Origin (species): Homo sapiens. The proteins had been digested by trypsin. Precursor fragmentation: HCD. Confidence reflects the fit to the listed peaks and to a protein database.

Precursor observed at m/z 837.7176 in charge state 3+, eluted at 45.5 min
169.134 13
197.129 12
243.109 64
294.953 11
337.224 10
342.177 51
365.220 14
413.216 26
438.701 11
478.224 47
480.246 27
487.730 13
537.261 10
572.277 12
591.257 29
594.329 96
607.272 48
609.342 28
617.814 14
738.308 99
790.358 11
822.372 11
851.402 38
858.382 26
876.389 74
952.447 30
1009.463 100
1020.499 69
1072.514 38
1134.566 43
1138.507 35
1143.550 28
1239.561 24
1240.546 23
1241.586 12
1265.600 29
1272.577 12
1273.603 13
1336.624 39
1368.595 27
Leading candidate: MRESSPTSPVAETEGTIMEESSR [confident]
Molecular formula: C100H167N29O42S2 | Monoisotopic mass: 2510.1265 Da | Backbone bonds with an ion: 12 of 22 | Protein match: E3 ubiquitin-protein ligase UBR2 (UBR2, Q8IWV8) | Position in protein: 1002-1024 | Residues whose order the peaks leave open: M1-S5, P6-S8, P9-V10, E20-R23
Annotation:
169.134 13 internal-PV-CO
197.129 12 internal-PV
243.109 64 n/a
294.953 11 n/a
337.224 10 n/a
342.177 51 n/a
365.220 14 n/a
413.216 26 n/a
438.701 11 b8++
478.224 47 y4
480.246 27 n/a
487.730 13 n/a
537.261 10 n/a
572.277 12 b11++
591.257 29 b5
594.329 96 n/a
607.272 48 y5
609.342 28 n/a
617.814 14 n/a
738.308 99 y6
790.358 11 n/a
822.372 11 b16-NH3++
851.402 38 y7
858.382 26 b8-H2O
876.389 74 b8
952.447 30 y8
1009.463 100 y9
1020.499 69 n/a
1072.514 38 b10
1134.566 43 n/a
1138.507 35 y10
1143.550 28 b11
1239.561 24 y11
1240.546 23 n/a
1241.586 12 n/a
1265.600 29 n/a
1272.577 12 b12
1273.603 13 n/a
1336.624 39 n/a
1368.595 27 y12